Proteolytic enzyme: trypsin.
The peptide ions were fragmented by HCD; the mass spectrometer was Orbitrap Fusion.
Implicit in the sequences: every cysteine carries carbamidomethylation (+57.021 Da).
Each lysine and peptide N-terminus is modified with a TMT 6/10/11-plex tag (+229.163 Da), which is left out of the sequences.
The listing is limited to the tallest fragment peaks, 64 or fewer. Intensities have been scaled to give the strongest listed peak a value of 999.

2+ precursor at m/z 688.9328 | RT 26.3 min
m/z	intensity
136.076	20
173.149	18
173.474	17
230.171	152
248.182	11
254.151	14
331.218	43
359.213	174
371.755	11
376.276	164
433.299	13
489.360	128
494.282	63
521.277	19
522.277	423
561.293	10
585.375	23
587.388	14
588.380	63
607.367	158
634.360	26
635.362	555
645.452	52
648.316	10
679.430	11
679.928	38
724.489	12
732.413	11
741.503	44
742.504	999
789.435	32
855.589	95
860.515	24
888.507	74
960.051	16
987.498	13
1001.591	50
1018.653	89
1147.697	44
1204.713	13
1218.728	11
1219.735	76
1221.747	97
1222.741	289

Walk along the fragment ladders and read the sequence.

The neutral mass is 1375.851 Da for the 2+ precursor at m/z 688.9328.

y series, reading in from the C-terminus, initial value water plus a proton (19.018):
y1 376.276: +357.258 = K(+229.16)
y2 489.360: +113.084 = L/I
y? 645.452: +156.092 = a mass that would fit R, or G + V
y? 742.504: +97.052 = P
y? 855.589: +113.085 = L/I
y? 1018.653: +163.064 = Y
Last y ion to whole peptide (MH+): 358.21 = E with the terminal +229.16

b fragments, read from the N-terminus, starting with one proton (1.007):
b1 359.213: +358.206 = E with the terminal +229.16
b2 522.277: +163.064 = Y
b3 635.362: +113.085 = L/I
b4 732.413: +97.051 = P
b5 789.435: +57.022 = G
b6 888.507: +99.072 = V
b7 1001.591: +113.084 = L/I
From the last b ion to the whole peptide (MH+, less water): 357.26 = K(+229.16)

The matched peptide reads EYIPGVLK and has a calculated mass of 1375.848 Da. These steps cannot tell L from I.

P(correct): 0.99
Peak labels: y(1) (376.276) | y(2) (489.360) | y(4) (645.452) | y(5) (742.504) | y(5)^2 (371.755) | y(6) (855.589) | y(7) (1018.653) | b(1) (359.213) | b(2) (522.277) | b(3) (635.362) | b(4) (732.413) | b(5) (789.435) | b(6) (888.507) | b(7) (1001.591) | a(1) (331.218) | a(2) (494.282) | a(3) (607.367) | a(6) (860.515) | precursor-18^2 (679.928) | internal-PGV (254.151) | imm(Y) (136.076) | intact tag (230.171)